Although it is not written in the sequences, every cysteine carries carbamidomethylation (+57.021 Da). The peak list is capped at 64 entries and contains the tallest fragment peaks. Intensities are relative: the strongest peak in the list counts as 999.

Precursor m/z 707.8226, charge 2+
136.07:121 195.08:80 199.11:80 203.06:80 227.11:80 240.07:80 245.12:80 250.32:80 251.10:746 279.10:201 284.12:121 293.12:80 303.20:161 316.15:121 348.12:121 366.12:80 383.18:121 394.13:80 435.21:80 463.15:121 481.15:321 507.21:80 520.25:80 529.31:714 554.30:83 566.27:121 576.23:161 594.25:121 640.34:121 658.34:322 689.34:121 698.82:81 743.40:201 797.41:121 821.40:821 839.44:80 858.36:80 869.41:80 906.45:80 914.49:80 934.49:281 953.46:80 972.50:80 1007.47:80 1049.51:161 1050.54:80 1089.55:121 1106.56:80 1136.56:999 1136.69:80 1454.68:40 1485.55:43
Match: DYSDIYEPEGVK, probability 99%
Mods: none
Formula: C63H91N13O24
Precursor mass error: +0.5 ppm
Intensity explained: 63%
Bond coverage: 7 of 11
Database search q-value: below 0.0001
Order not shown by the fragments: D1-Y2, P8-E9, G10-K12
Peak annotations: y3+ at 303.20, y5+ at 529.31, y6+ at 658.34, y7+ at 821.40, y8+ at 934.49, y9+ at 1049.51, y10+ at 1136.56, b2+ at 279.10, b4+ at 481.15, b3-H2O+ at 348.12, b4-H2O+ at 463.15, b5-H2O+ at 576.23, a2+ at 251.10, p-H2O++ at 698.82, internal PEG at 284.12, internal SDI at 316.15

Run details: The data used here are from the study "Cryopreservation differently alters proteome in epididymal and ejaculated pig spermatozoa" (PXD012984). Sampled organism(s): Sus scrofa domesticus. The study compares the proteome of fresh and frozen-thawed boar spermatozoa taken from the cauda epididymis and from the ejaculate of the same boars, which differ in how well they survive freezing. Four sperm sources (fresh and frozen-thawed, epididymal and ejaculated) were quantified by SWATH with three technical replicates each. Conditions of this sample: material: spermatozoa. Protease: trypsin. The measurements were made on TripleTOF 5600.